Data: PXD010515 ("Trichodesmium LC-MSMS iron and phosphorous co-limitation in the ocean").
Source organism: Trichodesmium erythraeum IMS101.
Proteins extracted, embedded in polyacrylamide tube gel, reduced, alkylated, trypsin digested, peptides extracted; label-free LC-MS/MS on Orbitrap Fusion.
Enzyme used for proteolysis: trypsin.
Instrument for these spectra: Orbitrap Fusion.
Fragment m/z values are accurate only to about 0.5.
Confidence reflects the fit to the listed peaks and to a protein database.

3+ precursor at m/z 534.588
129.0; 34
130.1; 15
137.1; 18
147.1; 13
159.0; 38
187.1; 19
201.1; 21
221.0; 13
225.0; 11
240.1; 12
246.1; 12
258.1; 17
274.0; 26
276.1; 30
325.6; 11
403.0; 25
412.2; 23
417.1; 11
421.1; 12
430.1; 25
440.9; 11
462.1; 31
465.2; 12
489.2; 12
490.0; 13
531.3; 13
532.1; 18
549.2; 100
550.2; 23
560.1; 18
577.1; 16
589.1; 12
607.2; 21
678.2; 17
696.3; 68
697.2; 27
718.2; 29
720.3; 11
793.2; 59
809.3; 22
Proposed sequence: GEKDFTDLFSWEK
Estimated confidence: secure, 99%
Chemical formula: C74H104N16O24; Cleavages seen: 10 of 12; Species: Trichodesmium erythraeum; Measured neutral mass: 1600.742 Da
Identified fragments:
y1-18	129.0
y1	147.1
immonium W	159.0
b2	187.1
y2	276.1
b4-18	412.2
b4	430.1
y3	462.1
y4-17	532.1
y4	549.2
y4 13C	550.2
b5-17	560.1
b5	577.1
b6	678.2
y5	696.3
y5 13C	697.2
b7	793.2
y6	809.3